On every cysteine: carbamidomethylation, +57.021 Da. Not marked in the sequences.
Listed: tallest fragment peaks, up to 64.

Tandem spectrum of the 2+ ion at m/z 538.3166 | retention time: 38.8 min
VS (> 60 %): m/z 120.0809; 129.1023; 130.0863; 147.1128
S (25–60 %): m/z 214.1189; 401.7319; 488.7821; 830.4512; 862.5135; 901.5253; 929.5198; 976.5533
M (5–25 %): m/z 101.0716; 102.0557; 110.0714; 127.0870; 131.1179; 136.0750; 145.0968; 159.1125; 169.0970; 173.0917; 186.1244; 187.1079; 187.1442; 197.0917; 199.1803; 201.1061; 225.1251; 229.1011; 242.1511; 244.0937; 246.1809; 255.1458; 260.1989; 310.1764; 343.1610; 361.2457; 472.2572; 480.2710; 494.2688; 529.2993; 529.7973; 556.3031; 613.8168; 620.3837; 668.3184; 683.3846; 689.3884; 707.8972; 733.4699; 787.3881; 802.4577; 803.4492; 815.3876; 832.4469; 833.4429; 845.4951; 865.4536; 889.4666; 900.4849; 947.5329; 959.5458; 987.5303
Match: VNELRAFVK
Match probability: 0.99
Modified residues: none | Chemical formula: C49H82N14O13 | Theoretical neutral mass: 1074.6186 Da | Precursor error: +0.1 ppm | Intensity explained: 64% | Bond coverage: 7 of 8 | Order not fixed by the main ion series: R5-A6
Peaks accounted for: 102.0557: imm(E) | 120.0809: imm(F) | 129.1023: y1-H2O | 130.0863: y1-NH3 | 147.1128: y1 | 186.1244: a2 | 197.0917: b2-NH3 | 214.1189: b2 | 244.0937: internal NE | 246.1809: y2 | 343.1610: b3 | 480.2710: y8-NH3^2+ | 488.7821: y8^2+ | 529.7973: precursor-NH3^2+ | 620.3837: y5 | 683.3846: b6 | 733.4699: y6 | 802.4577: a7 | 830.4512: b7 | 845.4951: y7-NH3 | 862.5135: y7 | 901.5253: a8 | 929.5198: b8 | 976.5533: y8

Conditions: Sample species: Homo sapiens. Sample details: method: Q Exactive, LC-MS/MS. Digestion enzyme: trypsin. Ions fragmented via HCD.